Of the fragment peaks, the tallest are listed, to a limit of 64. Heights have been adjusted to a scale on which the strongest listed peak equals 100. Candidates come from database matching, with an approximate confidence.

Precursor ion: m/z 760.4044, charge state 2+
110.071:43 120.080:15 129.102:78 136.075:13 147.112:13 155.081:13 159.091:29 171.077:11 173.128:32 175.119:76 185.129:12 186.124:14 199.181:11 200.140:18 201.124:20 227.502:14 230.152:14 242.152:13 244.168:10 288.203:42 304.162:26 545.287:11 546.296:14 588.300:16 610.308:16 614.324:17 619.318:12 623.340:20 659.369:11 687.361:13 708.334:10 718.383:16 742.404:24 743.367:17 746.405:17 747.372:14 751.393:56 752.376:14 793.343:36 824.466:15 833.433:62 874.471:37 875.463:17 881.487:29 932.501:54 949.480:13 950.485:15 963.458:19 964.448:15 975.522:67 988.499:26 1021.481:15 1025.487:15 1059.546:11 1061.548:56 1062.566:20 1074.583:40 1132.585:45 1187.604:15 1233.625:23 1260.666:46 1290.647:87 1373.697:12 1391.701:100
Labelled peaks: 159.091 is immonium W, 175.119 is y1, 545.287 is b4, 619.318 is y6, 687.361 is y13-H2O++, 718.383 is y7, 751.393 is precursor-H2O++, 874.471 is y9, 975.522 is y10, 1074.583 is y11, 1187.604 is b11, 1260.666 is y12, 1373.697 is y13-H2O, 1391.701 is y13
Candidate sequences: {"KMWVTGVVTQGASR": "99%"}
Modifications: none; Formula: C66H110N20O19S; Calculated monoisotopic mass: 1518.7977 Da; Explained intensity: 31%; Cleavages seen: 9 of 13; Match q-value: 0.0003; From protein: Lactadherin (MFGE8, Q95114); Location: 174-187; Species: Bos taurus; Observed mass: 1518.794 Da

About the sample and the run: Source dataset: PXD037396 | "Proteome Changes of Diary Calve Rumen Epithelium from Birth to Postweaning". Origin (species): Bos taurus. The peptides come from proteins digested with trypsin. The spectra come from Q Exactive HF, and fragmentation was by HCD.